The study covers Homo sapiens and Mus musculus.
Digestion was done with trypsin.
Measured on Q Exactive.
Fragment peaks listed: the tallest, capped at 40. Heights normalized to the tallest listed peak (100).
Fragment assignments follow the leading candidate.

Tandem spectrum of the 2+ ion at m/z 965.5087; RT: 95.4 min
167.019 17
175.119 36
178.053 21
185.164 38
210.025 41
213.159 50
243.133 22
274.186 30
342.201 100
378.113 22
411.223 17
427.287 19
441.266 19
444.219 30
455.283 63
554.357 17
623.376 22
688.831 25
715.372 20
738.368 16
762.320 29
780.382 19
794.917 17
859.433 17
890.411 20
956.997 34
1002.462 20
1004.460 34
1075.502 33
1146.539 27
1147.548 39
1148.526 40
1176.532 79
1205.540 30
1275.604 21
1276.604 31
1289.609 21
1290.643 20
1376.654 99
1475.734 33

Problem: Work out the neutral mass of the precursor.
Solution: Taking the proton mass 1.00728 off the m/z and then multiplying by 2 gives 1929.003 Da.

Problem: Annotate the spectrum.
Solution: 175.119 = y1, 444.219 = y4, 762.320 = y7, 890.411 = y8, 1004.460 = y9, 1075.502 = y10, 1176.532 = y11, 1289.609 = y12, 1376.654 = y13, 688.831 = y13^2, 1475.734 = y14, 738.368 = y14^2, 794.917 = y15^2, 859.433 = y16^2, 213.159 = b2, 342.201 = b3, 455.283 = b4, 554.357 = b5, 623.376 = b6-H2O, 185.164 = a2, 427.287 = a4, 956.997 = precursor-NH3^2, 243.133 = int(LE)

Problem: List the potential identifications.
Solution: VLELVSITANKNTCPGDR
Estimated confidence: 0.99

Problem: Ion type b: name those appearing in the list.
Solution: b2, b3, b4 and b5.

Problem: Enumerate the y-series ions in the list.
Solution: y1, y4, y7, y8, y9, y10, y11, y12, y13, y14, y15 and y16.

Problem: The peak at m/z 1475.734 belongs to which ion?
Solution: m/z 1475.734 corresponds to y14, i.e. the last 14 residues (VSITANKNTCPGDR), charge 1+.